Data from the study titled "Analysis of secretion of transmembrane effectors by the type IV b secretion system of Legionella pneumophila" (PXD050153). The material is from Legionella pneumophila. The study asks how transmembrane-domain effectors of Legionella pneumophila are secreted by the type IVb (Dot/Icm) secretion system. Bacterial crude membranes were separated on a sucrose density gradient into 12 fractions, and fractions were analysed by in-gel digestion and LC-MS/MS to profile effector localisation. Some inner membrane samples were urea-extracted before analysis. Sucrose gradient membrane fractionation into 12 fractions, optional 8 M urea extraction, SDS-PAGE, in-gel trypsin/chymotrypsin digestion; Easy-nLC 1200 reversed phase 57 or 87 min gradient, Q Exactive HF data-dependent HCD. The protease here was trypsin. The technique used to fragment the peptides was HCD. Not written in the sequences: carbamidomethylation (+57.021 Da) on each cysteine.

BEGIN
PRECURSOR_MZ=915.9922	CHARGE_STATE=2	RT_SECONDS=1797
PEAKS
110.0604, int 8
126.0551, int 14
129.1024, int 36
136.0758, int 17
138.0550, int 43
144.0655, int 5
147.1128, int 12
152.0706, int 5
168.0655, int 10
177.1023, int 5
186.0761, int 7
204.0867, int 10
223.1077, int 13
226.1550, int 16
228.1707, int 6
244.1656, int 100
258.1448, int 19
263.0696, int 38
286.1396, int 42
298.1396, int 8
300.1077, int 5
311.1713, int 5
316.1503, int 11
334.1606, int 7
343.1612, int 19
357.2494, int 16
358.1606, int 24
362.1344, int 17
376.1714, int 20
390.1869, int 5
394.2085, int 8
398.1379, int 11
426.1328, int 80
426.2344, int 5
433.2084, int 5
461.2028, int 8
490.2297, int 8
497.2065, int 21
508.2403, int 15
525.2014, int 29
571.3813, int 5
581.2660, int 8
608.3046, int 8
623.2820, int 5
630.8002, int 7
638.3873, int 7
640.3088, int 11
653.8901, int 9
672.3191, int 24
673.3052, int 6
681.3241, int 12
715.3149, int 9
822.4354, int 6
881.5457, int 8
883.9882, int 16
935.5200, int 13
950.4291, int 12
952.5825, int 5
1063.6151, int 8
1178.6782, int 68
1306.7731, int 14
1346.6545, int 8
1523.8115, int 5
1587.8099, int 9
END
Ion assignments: y(2) at 244.1656, b(3) at 426.1328, y(11) at 1178.6782, b(2) at 263.0696, y(1)-H2O at 129.1024, b(4) at 525.2014, b(12)-H2O++ at 672.3191, a(4) at 497.2065, b(3)-CH4SO at 362.1344, imm Y at 136.0758, y(2)-H2O at 226.1550, parent-CH4SO++ at 883.9882, y(3) at 357.2494, y(12) at 1306.7731, b(8) at 950.4291, y(1) at 147.1128, b(12)++ at 681.3241, a(3) at 398.1379, b(14) at 1587.8099, y(12)++ at 653.8901, internal PEA at 298.1396, y(10)-H2O at 1063.6151, y(8) at 881.5457, b(4)-CH4SO at 461.2028, internal PEAPNV at 608.3046, b(10)++ at 581.2660, internal PNVTLL at 638.3873, b(11)++ at 630.8002, internal VK at 228.1707, internal KPEA at 426.2344, b(14)-CH4SO at 1523.8115, y(9) at 952.5825, y(5) at 571.3813, internal PNV at 311.1713
Peptide matches:
  M[Oxidation]DYVKPEAPNVTLLPK - 99%
PTMs: oxidation on M1
Formula: C83H135N19O25S
Peptide ends: one end was not made by the enzyme